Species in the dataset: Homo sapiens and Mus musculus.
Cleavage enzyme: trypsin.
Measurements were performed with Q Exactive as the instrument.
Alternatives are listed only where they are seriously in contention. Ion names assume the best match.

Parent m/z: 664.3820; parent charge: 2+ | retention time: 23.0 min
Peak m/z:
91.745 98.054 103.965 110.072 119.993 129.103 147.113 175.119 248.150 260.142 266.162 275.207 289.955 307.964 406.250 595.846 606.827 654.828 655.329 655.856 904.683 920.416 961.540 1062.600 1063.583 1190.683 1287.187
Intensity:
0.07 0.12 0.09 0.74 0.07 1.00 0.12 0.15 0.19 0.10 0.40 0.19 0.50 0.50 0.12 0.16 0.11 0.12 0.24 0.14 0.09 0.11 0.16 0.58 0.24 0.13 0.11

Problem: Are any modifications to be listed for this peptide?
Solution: The answer is no.

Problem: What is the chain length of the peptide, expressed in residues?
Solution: Peptide length = 12 residues.

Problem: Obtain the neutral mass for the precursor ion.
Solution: Applying (m/z − 1.00728) × 2 yields 1326.749 Da.

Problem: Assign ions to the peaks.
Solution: 147.113 [y1 +K] | 275.207 [y2 +K] | 406.250 [y3 +M] | 961.540 [y9] | 1062.600 [y10 +T] | 1190.683 [y11 +K] | 595.846 [y11 2+] | 266.162 [b2 +HK] | 129.103 [y1-H2O] | 248.150 [b2-H2O] | 655.856 [prec-NH3 2+] | 260.142 [internal MK] | 110.072 [imm(H)]

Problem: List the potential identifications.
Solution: HKTTGQVVAMKK, almost certain

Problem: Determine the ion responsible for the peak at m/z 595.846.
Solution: That's y11 2+ at m/z 595.846, in other words the last 11 residues (KTTGQVVAMKK), charge 2+.